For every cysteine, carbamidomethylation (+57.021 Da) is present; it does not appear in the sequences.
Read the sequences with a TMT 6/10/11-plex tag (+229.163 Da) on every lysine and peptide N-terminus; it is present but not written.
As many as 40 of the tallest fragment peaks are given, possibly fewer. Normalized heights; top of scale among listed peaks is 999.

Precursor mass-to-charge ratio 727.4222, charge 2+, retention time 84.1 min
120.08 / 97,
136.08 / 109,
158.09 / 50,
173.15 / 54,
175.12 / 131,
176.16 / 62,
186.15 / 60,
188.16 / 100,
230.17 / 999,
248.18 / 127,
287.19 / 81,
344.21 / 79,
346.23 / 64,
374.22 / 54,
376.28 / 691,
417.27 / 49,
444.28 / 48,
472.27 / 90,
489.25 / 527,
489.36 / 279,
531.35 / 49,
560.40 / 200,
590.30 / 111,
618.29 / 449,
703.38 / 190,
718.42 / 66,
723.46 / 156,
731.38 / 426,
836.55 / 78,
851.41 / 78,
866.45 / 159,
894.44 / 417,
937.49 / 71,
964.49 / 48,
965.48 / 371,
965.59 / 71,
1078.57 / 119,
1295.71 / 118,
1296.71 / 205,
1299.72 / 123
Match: GSDELYAIK, probability 99%
PTMs: only the fixed ones; Formula: C60[13C]8H110N12[15N]2O20; Theoretical neutral mass: 1452.8230 Da; Matched intensity: 78%; Backbone bonds with an ion: 8 of 8; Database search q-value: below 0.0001; Species: Mus musculus; Measured neutral mass: 1452.830 Da
Labelled peaks: 230.17 intact tag, 376.28 y1, 489.25 b3, 618.29 b4, 731.38 b5, 894.44 b6, 965.48 b7, 489.36 y2, 560.40 y3, 703.38 a5, 866.45 a6, 723.46 y4, 1078.57 b8, 590.30 a4, 136.08 immonium Y, 287.19 b1, 836.55 y5, 965.59 y6, 937.49 a7, 718.42 prec-H2O++, 346.23 a2, 374.22 b2

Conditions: This one is from Mus musculus. The sample: material: spinal cord, Triton X-100 insoluble fraction; extract: 0.5% Triton X-100 insoluble fraction. Enzymatic digestion was performed using trypsin. The data come from Orbitrap Fusion Lumos.